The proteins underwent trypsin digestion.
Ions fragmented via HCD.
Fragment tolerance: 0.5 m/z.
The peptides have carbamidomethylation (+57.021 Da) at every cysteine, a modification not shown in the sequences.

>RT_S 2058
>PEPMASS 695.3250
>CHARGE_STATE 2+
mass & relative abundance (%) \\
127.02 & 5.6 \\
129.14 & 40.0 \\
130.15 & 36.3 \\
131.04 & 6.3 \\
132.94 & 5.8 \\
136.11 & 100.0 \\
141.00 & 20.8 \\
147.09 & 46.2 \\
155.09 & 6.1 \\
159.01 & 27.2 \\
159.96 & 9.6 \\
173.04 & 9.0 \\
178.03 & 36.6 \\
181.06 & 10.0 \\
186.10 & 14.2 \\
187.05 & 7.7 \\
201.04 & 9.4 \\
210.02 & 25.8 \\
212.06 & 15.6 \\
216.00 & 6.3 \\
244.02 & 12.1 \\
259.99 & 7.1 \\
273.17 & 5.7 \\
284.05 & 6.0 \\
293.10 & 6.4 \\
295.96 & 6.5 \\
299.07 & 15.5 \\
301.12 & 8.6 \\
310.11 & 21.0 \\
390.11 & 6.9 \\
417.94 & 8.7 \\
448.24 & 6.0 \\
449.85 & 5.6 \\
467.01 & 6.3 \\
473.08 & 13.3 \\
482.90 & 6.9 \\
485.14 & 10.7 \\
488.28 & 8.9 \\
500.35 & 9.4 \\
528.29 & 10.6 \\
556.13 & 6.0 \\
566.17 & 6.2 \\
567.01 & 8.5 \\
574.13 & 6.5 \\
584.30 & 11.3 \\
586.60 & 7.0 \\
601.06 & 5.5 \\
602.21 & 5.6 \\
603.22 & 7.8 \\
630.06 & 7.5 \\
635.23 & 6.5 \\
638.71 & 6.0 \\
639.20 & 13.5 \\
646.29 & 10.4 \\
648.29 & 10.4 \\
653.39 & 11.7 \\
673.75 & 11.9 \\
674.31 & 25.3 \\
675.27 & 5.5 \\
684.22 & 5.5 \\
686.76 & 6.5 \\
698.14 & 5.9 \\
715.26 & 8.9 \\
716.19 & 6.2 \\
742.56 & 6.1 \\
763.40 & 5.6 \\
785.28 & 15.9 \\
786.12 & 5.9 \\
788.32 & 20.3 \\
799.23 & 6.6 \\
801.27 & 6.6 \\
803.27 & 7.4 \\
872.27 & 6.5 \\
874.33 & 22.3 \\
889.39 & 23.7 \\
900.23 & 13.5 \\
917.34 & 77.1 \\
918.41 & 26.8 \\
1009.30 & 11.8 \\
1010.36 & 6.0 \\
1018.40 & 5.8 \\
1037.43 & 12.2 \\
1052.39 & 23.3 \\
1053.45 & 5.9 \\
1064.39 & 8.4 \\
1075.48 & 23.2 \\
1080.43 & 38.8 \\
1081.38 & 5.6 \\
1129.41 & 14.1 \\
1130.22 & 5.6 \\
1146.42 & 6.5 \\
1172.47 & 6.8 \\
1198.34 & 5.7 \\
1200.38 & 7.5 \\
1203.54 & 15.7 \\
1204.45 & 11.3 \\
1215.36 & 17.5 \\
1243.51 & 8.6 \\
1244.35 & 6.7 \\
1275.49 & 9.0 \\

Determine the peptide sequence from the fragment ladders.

The uncharged mass of the precursor at m/z 695.3250 (2+) is 1388.635 Da.

The y-ion series, read from the C-terminus, with a start of 19.018 (water plus a proton):
y1 147.09: +128.07 = K/Q
y2 310.11: +163.02 = Y
y3 473.08: +162.97 = Y
y4 602.21: +129.13 = E
y 1018.40: +416.19 = an unassigned stretch
y 1075.48: +57.08 = G
y 1275.49: +200.01 = tentatively A + E, or L/I + S, or T + V, order unknown
Going from the last y ion to the whole peptide (MH+): 114.15 = perhaps N, or G + G

b series from the N-terminal end, starting value H+ (1.007):
b2 244.02: +243.01 = tentatively D + K/Q, or E + N, or G + W, or R + S, order unknown
b 528.29: +284.27 = tentatively F + H, or H + M(+15.99), or K/Q + R, order unknown
b 788.32: +260.03 = tentatively E + M, or F + L/I, or L/I + M(+15.99), or P + Y, order unknown
b 917.34: +129.02 = E
b 1080.43: +163.09 = Y
b 1243.51: +163.08 = Y
Spacing between the final b ion and MH+ minus water: 128.12 = K/Q

From b 244.02, y 1275.49 and the neutral mass: 128.86 = E
From b 244.02, y 1075.48 and the neutral mass: 71.15 = A
From b 528.29, y 1018.40 and the neutral mass: 156.04 = R

Result: [114.15 Da]EAGR[260.03 Da]EYY(K/Q), incomplete where a mass is shown.

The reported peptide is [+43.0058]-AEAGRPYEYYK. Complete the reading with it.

[+43.0058]-A weighs 114.043, for the gap of 114.15.
PY weighs 260.116, for the gap of 260.03.
Its calculated mass is 1388.636 Da, and the precursor gives 1388.635.

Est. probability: 85%
Matched peaks:
129.14,y1-H2O
136.11,immonium Y
147.09,y1
216.00,a2
244.02,b2
293.10,y2-NH3
310.11,y2
473.08,y3
528.29,b5
584.30,y4-H2O
602.21,y4
788.32,b7
889.39,a8
917.34,b8
918.41,b8 13C
1018.40,y7
1075.48,y8
1080.43,b9
1081.38,b9 13C
1243.51,b10
1244.35,b10 13C
1275.49,y10